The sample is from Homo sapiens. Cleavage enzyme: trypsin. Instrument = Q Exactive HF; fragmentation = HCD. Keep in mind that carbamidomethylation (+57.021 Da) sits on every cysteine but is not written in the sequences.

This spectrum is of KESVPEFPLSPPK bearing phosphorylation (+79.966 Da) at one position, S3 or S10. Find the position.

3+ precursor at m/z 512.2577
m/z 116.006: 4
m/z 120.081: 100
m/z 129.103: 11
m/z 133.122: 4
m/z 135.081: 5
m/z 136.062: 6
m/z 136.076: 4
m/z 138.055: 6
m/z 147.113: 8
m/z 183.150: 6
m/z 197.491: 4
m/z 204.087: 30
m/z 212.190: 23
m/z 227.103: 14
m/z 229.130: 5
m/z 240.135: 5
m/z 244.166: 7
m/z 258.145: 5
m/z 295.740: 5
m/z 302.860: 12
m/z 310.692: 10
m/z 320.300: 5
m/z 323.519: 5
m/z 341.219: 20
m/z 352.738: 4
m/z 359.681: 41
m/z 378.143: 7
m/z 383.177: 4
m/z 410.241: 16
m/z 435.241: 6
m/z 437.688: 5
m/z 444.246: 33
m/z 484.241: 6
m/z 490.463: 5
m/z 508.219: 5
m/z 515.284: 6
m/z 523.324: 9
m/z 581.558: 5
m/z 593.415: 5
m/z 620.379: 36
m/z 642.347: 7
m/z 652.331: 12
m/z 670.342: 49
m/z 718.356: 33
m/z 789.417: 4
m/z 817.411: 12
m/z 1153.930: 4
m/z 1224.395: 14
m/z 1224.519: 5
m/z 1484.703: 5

So it is S10: KESVPEFPLS(ph)PPK. The signal assigned to y(6)++ at 359.681, b(4) at 444.246 and b(6) at 670.342 is compatible with S10 and not with S3.

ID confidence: firm
Ion assignments:
120.081 → imm F
129.103 → y(1)-H2O
147.113 → y(1)
227.103 → int. PE
240.135 → b(2)-H2O
244.166 → y(2)
258.145 → b(2)
310.692 → y(6)-H3PO4++
341.219 → y(3)
359.681 → y(6)++
378.143 → int. PLS(ph)
410.241 → y(4)-H3PO4
444.246 → b(4)
508.219 → y(4)
523.324 → y(5)-H3PO4
620.379 → y(6)-H3PO4
642.347 → a(6)
652.331 → b(6)-H2O
670.342 → b(6)
718.356 → y(6)
789.417 → a(7)
817.411 → b(7)